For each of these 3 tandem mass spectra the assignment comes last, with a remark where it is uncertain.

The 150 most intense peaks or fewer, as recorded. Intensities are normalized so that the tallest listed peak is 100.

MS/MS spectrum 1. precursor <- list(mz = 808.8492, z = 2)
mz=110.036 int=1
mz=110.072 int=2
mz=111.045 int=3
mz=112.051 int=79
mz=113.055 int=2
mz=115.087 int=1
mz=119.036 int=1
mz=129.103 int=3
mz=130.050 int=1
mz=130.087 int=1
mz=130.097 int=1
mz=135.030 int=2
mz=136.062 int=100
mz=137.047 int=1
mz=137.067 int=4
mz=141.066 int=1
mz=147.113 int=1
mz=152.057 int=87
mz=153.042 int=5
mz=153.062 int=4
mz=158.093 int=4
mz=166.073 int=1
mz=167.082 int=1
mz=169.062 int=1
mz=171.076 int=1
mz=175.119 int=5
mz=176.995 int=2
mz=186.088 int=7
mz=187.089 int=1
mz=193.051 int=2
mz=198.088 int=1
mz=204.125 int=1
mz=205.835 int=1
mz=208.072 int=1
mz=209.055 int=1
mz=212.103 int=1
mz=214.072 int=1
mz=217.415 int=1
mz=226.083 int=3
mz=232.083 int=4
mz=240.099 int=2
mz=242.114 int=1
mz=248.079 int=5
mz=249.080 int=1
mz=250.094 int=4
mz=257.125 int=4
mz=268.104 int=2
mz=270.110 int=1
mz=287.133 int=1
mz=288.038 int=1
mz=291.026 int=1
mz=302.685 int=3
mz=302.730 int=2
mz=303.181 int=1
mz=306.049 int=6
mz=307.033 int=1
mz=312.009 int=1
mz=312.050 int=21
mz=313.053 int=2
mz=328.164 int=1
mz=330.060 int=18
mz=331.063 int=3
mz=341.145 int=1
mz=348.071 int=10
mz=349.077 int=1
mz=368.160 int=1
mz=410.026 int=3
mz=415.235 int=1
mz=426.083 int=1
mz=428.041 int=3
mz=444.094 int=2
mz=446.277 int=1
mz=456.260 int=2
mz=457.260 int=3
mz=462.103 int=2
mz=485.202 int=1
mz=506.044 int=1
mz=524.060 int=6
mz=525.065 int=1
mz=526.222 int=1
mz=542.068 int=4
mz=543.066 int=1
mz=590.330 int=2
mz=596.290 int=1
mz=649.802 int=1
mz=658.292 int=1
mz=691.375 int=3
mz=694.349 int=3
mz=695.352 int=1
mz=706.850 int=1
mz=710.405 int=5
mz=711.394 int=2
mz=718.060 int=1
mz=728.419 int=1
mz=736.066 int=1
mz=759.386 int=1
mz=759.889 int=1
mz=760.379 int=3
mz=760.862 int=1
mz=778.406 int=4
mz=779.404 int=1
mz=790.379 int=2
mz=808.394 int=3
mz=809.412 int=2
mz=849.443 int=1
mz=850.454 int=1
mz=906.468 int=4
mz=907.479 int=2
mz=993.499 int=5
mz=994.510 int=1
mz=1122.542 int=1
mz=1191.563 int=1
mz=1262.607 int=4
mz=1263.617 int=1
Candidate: NAAAS[Phospho]ESGASTGSGTLR (fairly confident, 90%)
Error: -0.0 ppm; Intensity explained: 10%; Organism: Neurospora crassa
Interpreted peaks:
a2 158.093
b2-NH3 169.062
y1 175.119
b2 186.088
b2 isotope 187.089
b3-NH3 240.099
b3 257.125
b4 328.164
y4 446.277
b6-H3PO4 526.222
y6 590.330
y13-H3PO4^2 596.290
y7 691.375
y8 778.406
y8 isotope 779.404
y9 849.443
y9 isotope 850.454
y10 906.468
y10 isotope 907.479
y11 993.499
y11 isotope 994.510
y12 1122.542
y13-H3PO4 1191.563
y14-H3PO4 1262.607
y14-H3PO4 isotope 1263.617

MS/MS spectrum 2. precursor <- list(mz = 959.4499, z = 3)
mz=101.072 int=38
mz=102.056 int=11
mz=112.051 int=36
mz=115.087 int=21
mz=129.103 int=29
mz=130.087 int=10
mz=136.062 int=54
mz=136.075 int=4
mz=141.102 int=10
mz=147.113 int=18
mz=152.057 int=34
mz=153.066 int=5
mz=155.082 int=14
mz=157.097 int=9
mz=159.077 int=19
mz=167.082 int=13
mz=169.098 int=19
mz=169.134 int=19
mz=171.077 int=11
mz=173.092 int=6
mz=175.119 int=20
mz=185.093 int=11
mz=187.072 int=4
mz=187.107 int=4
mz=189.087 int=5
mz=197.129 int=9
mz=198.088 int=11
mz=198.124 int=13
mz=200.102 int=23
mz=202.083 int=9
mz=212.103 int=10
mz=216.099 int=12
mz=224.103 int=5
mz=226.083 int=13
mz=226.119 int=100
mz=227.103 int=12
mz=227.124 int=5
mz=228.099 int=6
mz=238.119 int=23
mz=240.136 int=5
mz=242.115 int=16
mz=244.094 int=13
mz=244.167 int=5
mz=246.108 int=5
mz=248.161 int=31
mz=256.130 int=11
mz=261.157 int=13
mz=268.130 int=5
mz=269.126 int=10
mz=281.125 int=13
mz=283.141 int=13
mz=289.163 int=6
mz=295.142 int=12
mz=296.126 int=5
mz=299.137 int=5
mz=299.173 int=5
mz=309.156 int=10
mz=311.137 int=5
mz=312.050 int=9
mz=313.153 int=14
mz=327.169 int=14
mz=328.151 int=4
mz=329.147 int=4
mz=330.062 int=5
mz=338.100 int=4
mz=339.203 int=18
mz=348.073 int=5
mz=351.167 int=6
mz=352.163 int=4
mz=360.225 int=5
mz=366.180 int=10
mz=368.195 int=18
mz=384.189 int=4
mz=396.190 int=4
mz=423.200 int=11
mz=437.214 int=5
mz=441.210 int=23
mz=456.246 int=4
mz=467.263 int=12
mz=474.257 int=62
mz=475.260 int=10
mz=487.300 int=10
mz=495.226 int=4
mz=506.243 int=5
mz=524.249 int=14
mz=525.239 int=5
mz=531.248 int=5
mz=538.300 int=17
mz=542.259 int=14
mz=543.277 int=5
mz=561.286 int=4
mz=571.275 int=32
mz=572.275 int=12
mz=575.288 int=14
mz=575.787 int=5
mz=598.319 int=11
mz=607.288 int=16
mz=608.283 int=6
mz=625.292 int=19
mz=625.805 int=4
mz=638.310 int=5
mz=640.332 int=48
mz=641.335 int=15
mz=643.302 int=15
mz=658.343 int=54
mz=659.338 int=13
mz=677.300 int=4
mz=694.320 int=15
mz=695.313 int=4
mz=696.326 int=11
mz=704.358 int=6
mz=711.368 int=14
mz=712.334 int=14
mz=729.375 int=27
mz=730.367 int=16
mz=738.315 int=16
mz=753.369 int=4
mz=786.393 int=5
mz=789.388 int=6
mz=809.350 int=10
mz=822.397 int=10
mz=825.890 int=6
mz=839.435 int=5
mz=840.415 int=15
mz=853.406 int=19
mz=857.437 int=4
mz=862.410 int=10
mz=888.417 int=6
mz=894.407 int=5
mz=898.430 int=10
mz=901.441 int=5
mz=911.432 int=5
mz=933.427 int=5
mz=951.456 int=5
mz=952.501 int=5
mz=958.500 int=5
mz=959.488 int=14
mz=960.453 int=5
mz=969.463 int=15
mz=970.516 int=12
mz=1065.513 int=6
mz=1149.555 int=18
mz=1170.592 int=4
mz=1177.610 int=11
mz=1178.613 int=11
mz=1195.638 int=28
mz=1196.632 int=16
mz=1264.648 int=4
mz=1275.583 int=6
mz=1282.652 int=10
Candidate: TGGPQTTSPAAQSTAS[Phospho]ASPQIQAPSPETK (doubtful, 35%); alternatively TGGPQTTSPAAQSTASAS[Phospho]PQIQAPSPETK (doubtful, 30%); alternatively TGGPQTTSPAAQS[Phospho]TASASPQIQAPSPETK (doubtful, 15%); alternatively TGGPQTTSPAAQST[Phospho]ASASPQIQAPSPETK (doubtful, 15%)
The fragments leave the site open.
Organism: Neurospora crassa
Interpreted peaks (best match):
immonium Q 101.072
immonium E 102.056
y1-H2O 129.103
y1-NH3 130.087
y1 147.113
b2 159.077
b3-H2O 198.088
int(GGP) 212.103
b3 216.099
int(SPA-H2O) 238.119
int(PAA) 240.136
y2 248.161
int(SPA) 256.130
int(GPQ) 283.141
b4-H2O 295.142
int(PQT-H2O) 309.156
b4 313.153
int(PQT) 327.169
int(PET) 328.151
int(PQI) 339.203
int(PAAQ) 368.195
int(GPQT) 384.189
b5-H2O 423.200
b5 441.210
y4-H2O 456.246
int(PQIQ) 467.263
y4 474.257
y4 isotope 475.260
b6-H2O 524.249
b6-NH3 525.239
int(PQIQA) 538.300
b6 542.259
y5-H2O 543.277
y5 561.286
y11^2 598.319
b7-H2O 625.292
y6-H2O 640.332
y6-H2O isotope 641.335
b7 643.302
y6 658.343
y7-H2O 711.368
b8-H2O 712.334
y7 729.375
y8-H2O 839.435
y8-NH3 840.415
y8 857.437
b10 898.430
b11-H2O 951.456
y9-H2O 952.501
b11 969.463
y9 970.516
y11-H2O 1177.610
y11-H2O isotope 1178.613
y11 1195.638
y11 isotope 1196.632
y12-H2O 1264.648
y12 1282.652

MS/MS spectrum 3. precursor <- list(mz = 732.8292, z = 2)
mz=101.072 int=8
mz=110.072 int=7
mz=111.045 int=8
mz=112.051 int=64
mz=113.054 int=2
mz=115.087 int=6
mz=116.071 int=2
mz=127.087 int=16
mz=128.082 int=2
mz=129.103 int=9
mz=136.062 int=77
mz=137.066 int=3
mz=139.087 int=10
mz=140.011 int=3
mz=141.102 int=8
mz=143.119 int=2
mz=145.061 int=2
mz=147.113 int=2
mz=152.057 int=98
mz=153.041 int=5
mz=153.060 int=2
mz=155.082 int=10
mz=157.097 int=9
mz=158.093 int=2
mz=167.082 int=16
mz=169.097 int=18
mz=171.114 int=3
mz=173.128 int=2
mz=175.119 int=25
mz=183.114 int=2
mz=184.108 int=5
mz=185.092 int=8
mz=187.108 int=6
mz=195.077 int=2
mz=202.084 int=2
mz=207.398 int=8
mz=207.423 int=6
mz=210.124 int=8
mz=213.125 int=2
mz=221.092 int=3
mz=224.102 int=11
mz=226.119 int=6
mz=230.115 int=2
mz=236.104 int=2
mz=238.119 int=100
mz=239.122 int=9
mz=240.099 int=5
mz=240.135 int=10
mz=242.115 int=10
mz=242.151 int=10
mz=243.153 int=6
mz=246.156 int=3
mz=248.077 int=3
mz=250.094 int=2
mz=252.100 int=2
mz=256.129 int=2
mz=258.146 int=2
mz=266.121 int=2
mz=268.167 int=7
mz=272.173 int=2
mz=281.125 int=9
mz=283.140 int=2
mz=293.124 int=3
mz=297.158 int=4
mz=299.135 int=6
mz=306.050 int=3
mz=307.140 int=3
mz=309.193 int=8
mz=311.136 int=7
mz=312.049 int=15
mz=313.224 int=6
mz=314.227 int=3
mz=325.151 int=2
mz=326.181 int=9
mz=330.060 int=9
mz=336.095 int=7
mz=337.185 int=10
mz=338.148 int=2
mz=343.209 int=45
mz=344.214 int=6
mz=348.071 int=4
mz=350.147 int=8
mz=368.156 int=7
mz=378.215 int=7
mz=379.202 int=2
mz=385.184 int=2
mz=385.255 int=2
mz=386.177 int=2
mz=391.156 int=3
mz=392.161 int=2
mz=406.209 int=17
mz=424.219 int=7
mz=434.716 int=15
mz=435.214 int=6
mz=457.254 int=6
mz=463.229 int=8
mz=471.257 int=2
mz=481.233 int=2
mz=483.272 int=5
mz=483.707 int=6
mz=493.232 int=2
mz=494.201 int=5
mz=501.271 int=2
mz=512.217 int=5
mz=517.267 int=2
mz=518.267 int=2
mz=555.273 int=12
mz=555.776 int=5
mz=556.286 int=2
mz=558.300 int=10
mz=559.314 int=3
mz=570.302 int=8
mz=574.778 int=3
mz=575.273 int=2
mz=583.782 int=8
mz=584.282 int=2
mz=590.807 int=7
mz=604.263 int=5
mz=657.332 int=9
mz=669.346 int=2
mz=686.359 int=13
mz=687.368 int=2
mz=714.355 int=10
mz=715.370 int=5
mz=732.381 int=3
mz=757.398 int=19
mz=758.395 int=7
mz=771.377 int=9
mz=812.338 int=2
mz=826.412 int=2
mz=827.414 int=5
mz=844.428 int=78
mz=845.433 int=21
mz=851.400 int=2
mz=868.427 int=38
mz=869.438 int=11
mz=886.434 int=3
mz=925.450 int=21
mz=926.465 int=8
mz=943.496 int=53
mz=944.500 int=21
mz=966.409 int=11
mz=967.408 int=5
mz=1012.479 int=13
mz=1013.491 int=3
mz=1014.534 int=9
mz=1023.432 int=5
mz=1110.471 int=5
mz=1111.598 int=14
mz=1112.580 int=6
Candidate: LSGPSGPGGSSAS[Phospho]PAR (fairly confident, 90%); alternatively LSGPSGPGGSS[Phospho]ASPAR (doubtful, 5%)
The fragments leave the site open.
Error: +2.2 ppm; Intensity explained: 27%; Organism: Neurospora crassa
Interpreted peaks (best match):
y1-NH3 158.093
a2 173.128
y1 175.119
b2-H2O 183.114
int(GGS) 202.084
int(SGP-H2O) 224.102
b3-H2O 240.135
int(SGP) 242.115
y2 246.156
b3 258.146
int(GPSG) 299.135
y3-NH3 326.181
int(AS[Phospho]P) 336.095
b4-H2O 337.185
y3 343.209
y3 isotope 344.214
b5-H2O 424.219
y10-H3PO4^2 434.716
y10-H3PO4^2 isotope 435.214
y11-H3PO4^2 463.229
y5-H3PO4 483.272
y10^2 483.707
y11^2 512.217
y13-H3PO4^2 555.273
y13-H3PO4^2 isotope 555.776
y6-H3PO4 570.302
y14-H3PO4^2 583.782
y14-H3PO4^2 isotope 584.282
y13^2 604.263
y7-H3PO4 657.332
y8-H3PO4 714.355
y9-H3PO4 771.377
y8 812.338
y10-H3PO4 868.427
y10-H3PO4 isotope 869.438
y11-H3PO4 925.450
y10 966.409
y10 isotope 967.408
y12-H3PO4 1012.479
y12-H3PO4 isotope 1013.491
y11 1023.432
y12 1110.471

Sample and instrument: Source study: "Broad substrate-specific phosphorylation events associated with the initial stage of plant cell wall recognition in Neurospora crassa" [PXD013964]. Sample from Neurospora crassa. The proteins were cleaved with trypsin. Acquired on Q Exactive.